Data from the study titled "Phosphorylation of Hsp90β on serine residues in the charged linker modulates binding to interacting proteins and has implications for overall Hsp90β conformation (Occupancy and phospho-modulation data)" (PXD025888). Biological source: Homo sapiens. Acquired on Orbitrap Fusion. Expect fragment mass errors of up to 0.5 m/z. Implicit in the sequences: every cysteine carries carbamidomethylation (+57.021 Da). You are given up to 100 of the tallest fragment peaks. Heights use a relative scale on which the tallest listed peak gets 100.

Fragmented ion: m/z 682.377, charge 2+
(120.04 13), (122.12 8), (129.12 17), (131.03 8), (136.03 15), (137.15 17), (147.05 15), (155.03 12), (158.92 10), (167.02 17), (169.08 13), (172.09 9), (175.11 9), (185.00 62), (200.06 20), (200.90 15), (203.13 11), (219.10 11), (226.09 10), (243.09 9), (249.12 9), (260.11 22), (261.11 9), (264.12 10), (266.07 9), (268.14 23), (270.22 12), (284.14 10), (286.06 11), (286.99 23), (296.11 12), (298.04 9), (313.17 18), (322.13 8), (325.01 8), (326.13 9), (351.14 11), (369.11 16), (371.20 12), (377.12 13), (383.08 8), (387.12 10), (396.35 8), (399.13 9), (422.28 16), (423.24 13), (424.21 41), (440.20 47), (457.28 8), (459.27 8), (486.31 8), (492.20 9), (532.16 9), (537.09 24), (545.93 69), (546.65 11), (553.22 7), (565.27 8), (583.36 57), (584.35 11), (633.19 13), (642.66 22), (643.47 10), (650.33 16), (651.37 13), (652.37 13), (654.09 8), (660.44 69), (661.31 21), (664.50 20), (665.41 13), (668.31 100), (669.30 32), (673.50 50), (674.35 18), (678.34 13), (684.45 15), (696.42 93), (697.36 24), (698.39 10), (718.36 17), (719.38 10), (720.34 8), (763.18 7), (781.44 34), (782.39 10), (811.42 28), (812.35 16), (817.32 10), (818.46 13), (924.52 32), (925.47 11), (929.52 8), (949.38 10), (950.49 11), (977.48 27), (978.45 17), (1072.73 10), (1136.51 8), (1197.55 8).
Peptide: GTDR(+10)LDLPVTTR(+10), 99%
Mods: a heavy SILAC label on R4 and a heavy SILAC label on R12 | Explained intensity: 47% | Bonds covered: 11 of 11 | Organism: Homo sapiens | Order not shown by the fragments: none
Peak identities: a2 = 131.03; b2 = 158.92; y1 = 185.00; y2-H2O = 268.14; y2 = 286.06; y3 = 387.12; b4-H2O = 422.28; b4 = 440.20; y4 = 486.31; y9²⁺ = 545.93; b5 = 553.22; y5-H2O = 565.27; y5 = 583.36; y5 isotope = 584.35; b6-H2O = 650.33; y11²⁺ = 654.09; b6 = 668.31; b6 isotope = 669.30; precursor-H2O²⁺ = 673.50; y6 = 696.42; y6 isotope = 697.36; b7 = 781.44; b7 isotope = 782.39; y7 = 811.42; y7 isotope = 812.35; y8 = 924.52; y8 isotope = 925.47; b9 = 977.48; b9 isotope = 978.45